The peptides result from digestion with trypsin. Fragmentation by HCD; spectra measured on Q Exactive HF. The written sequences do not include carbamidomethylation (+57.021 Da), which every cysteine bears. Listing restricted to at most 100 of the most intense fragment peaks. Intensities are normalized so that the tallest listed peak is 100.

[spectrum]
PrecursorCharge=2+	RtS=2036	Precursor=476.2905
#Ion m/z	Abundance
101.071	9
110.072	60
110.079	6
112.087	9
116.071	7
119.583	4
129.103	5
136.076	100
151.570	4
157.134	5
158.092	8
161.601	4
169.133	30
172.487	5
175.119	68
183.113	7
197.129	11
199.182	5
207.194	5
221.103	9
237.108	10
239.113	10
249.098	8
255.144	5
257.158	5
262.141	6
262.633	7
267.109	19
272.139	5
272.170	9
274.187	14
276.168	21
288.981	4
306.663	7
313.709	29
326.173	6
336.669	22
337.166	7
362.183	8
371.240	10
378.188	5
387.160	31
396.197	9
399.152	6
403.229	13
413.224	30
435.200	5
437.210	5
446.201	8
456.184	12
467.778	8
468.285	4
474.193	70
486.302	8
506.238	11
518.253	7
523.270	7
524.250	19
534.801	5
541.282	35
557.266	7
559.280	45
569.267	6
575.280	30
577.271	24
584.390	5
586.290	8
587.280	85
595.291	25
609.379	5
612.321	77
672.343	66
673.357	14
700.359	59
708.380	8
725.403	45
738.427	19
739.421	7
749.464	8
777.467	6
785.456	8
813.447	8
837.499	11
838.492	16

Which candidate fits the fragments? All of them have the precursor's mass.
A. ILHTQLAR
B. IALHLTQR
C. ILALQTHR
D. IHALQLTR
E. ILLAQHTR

ILLAQHTR, candidate E. In terms of matched b and y ions, the counts are 4 for A, 3 for B, 6 for C, 4 for D and 9 for E.

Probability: 99%
Ions assigned: 175.119 = y1, 276.168 = y2, 413.224 = y3, 541.282 = y4, 612.321 = y5, 306.663 = y5++, 725.403 = y6, 838.492 = y7, 777.467 = b7, 158.092 = y1-NH3, 396.197 = y3-NH3, 523.270 = y4-H2O, 524.250 = y4-NH3, 262.141 = y4-H2O++, 262.633 = y4-NH3++, 595.291 = y5-NH3, 708.380 = y6-NH3, 199.182 = a2, 749.464 = a7, 467.778 = precursor-NH3++, 101.071 = immonium Q, 110.072 = immonium H, 112.087 = immonium R-NH3